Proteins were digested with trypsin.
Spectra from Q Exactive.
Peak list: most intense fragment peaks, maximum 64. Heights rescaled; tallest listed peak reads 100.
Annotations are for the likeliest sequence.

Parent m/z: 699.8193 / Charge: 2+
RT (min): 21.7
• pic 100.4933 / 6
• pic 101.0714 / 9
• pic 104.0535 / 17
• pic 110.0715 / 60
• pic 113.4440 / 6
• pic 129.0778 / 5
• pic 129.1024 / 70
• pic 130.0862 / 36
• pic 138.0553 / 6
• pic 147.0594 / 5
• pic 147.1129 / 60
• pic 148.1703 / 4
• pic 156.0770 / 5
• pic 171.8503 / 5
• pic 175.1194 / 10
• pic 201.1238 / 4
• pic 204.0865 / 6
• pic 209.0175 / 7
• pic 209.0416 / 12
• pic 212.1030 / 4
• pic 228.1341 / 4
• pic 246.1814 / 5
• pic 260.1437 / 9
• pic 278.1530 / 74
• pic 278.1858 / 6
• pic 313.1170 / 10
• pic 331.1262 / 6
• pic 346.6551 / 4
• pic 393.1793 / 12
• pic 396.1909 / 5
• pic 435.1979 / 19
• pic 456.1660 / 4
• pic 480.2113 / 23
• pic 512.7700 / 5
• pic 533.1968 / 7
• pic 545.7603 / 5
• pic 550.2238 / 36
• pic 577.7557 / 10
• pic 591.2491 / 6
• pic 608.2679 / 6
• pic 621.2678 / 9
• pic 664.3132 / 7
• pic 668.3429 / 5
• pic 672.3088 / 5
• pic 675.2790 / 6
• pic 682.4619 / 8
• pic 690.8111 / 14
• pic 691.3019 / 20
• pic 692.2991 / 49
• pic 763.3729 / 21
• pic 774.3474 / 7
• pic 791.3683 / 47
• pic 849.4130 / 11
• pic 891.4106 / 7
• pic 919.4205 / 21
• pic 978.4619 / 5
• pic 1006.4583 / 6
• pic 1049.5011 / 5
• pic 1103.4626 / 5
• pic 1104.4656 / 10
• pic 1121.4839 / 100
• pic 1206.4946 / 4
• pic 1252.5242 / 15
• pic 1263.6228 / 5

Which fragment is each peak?
m/z 147.11: y1
m/z 278.15: y2
m/z 393.18: y3
m/z 480.21: y4
m/z 608.27: y5
m/z 849.41: y8
m/z 435.20: b3
m/z 550.22: b4
m/z 621.27: b5
m/z 692.30: b6
m/z 346.66: b6 2+
m/z 791.37: b7
m/z 396.19: b7 2+
m/z 919.42: b8
m/z 1006.46: b9
m/z 1121.48: b10
m/z 1252.52: b11
m/z 129.10: y1-H2O
m/z 130.09: y1-NH3
m/z 260.14: y2-H2O
m/z 591.25: y5-NH3
m/z 533.20: b4-NH3
m/z 675.28: b6-NH3
m/z 774.35: b7-NH3
m/z 1104.47: b10-NH3
m/z 763.37: a7
m/z 978.46: a9
m/z 690.81: precursor-H2O 2+
m/z 691.30: precursor-NH3 2+
m/z 228.13: int(VQ)
m/z 331.13: int(QSD)
m/z 101.07: imm(Q)
m/z 104.05: imm(M)

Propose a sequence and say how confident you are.
RYDDAAVQSDMK
Match probability: 99%

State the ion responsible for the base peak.
The identity of the m/z 1121.4839 peak is b10: the first 10 residues (RYDDAAVQSD), charge 1+.

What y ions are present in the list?
y1, y2, y3, y4, y5 and y8.

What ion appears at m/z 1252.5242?
Ion: b11. m/z: 1252.5242. Corresponds to the first 11 residues (RYDDAAVQSDM), charge 1+.

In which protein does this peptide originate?
Chaperone protein DnaK (M513_02876, A0A085MFV2), residues 76 to 87.